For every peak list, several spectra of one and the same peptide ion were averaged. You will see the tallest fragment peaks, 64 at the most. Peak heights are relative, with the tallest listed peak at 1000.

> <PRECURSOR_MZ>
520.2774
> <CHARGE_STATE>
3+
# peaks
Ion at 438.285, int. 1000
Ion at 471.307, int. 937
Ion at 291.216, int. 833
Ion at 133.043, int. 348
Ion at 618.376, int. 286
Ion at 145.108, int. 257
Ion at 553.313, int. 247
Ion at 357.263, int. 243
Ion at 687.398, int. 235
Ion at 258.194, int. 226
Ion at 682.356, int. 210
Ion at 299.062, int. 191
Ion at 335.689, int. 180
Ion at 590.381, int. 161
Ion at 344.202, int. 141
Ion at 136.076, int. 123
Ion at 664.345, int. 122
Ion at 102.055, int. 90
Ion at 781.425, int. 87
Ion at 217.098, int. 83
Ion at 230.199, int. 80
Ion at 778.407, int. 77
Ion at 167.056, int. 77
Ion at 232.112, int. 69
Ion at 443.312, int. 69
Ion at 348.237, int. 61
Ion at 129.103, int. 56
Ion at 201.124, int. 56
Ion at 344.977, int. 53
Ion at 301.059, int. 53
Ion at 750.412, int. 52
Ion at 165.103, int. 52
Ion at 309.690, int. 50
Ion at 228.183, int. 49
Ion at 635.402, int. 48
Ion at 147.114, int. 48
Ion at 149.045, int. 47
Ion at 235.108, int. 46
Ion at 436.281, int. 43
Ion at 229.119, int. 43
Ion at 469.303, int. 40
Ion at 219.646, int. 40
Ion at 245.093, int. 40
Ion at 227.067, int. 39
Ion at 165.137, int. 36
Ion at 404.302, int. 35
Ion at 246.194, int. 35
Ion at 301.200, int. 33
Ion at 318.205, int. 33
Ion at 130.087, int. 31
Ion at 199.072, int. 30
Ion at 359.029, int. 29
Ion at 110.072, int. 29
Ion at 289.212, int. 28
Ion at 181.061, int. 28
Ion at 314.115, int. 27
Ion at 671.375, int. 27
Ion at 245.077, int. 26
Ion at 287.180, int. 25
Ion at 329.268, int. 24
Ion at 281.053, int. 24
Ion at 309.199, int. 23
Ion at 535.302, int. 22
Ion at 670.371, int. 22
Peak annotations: y2 (438.29) | b3 (471.31) | y1 (291.22) | Imm-C(cam) (133.04) | b4 (618.38) | tag ion (145.11) | y3 (553.31) | b2 (357.26) | b1 (258.19) | y4 (682.36) | a4 (590.38) | y4-H2O (664.35) | Imm-E (102.06) | y5 (781.43) | a1 (230.20) | b5 (778.41) | a3 (443.31) | internal VE-CO (201.12) | a5 (750.41) | internal VE (229.12) | y2++ (219.65) | internal ED-H2O (227.07) | internal ED (245.08) | a2 (329.27) | y3-H2O (535.30)
Peptide call: (itraq4)-LVNFC(cam)VEDFK(itraq4)
Confidence in the match: confident
Close rivals: none
Mods: an iTRAQ 4-plex tag on the N-terminus, carbamidomethylation on C5 and an iTRAQ 4-plex tag on K10
Theoretical neutral mass: 1557.8105 Da
Bonds covered: 9 of 9

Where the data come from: Species of origin: Plasmodium falciparum. Ions fragmented via HCD.